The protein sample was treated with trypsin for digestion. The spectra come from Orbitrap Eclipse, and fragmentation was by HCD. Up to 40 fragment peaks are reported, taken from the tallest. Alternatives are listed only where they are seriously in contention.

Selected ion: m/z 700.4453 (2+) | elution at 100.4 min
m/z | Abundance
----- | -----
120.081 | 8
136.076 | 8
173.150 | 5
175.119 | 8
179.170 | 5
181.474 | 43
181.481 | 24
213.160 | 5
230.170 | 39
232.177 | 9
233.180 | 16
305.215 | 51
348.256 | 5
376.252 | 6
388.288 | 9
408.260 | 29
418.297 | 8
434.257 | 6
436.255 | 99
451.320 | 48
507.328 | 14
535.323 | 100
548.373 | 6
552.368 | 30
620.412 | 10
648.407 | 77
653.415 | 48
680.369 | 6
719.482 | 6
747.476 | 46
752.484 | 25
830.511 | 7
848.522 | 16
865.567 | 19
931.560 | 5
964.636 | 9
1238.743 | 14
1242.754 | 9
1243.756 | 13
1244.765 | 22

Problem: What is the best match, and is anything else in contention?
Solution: [+304.2071]-MVIVTTK[+304.2071] (confidence 99%)

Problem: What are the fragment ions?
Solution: b2 = 535.323; b1 = 436.255; b3 = 648.407; cleaved tag = 305.215; y1 = 451.320; y3 = 653.415; b4 = 747.476; y2 = 552.368; a1 = 408.260; y4 = 752.484; y5 = 865.567; b5 = 848.522; a2 = 507.328; a3 = 620.412; y6 = 964.636; b5-H2O = 830.511; a4 = 719.482; b6-H2O = 931.560; VI internal = 213.160